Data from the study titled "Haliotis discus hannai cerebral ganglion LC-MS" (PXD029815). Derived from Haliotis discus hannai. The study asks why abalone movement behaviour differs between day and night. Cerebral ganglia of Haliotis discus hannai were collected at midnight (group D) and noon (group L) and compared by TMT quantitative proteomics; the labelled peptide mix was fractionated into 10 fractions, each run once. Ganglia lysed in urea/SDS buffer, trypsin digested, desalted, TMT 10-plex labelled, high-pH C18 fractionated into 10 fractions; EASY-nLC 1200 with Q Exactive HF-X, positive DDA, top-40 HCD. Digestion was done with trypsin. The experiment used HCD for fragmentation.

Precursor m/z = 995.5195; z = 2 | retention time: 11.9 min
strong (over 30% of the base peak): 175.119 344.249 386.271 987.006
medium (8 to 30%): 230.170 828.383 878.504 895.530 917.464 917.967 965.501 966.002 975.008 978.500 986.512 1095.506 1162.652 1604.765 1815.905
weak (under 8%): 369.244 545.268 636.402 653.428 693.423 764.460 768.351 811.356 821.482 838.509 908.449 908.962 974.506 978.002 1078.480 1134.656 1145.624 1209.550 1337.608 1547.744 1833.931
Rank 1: (tmt)-RGPLGAGGPP(ox)GP(ox)P(ox)GPSGER, 65%
Interpreted peaks: 175.119 is y1 | 230.170 is intact tag | 386.271 is b1 | 545.268 is y5 | 636.402 is b4-NH3 | 653.428 is b4 | 693.423 is b5-NH3 | 764.460 is b6-NH3 | 811.356 is y8-NH3 | 821.482 is b7-NH3 | 828.383 is y8 | 838.509 is b7 | 878.504 is b8-NH3 | 895.530 is b8 | 986.512 is prec-H2O++ | 987.006 is prec-NH3++ | 1078.480 is y11-NH3 | 1095.506 is y11 | 1134.656 is a11 | 1145.624 is b11-NH3 | 1162.652 is b11 | 1209.550 is y13 | 1337.608 is y15 | 1547.744 is y17 | 1604.765 is y18 | 1815.905 is b18